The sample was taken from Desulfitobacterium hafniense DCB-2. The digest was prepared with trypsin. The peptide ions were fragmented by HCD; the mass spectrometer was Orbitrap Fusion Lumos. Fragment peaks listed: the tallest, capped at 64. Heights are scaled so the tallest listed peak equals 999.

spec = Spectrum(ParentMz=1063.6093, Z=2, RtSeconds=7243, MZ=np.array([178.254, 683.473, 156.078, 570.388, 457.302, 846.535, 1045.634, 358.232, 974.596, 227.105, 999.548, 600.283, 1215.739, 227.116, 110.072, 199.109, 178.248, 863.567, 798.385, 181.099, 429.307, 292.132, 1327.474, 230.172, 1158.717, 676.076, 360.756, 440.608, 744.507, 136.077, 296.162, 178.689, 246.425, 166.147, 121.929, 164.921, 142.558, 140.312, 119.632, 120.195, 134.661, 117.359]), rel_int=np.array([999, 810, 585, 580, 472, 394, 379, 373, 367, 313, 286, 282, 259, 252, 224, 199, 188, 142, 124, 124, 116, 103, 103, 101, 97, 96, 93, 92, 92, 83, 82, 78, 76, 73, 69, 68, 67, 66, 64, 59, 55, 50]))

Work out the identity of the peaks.
mz,ion
110.072,imm. H
136.077,imm. Y
156.078,y1
181.099,internal PT-H2O
199.109,internal PT
227.105,internal PE
227.116,y2
230.172,cleaved tag
292.132,internal YQ
296.162,internal PTP
358.232,b1
429.307,a2
457.302,b2
570.388,b3
600.283,y5
683.473,b4
798.385,y7
846.535,b5
974.596,b6
1045.634,b7
1158.717,b8
1215.739,b9

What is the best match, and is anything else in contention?
(+229.16)-QVLIYQALGLPTPEFAH, almost certain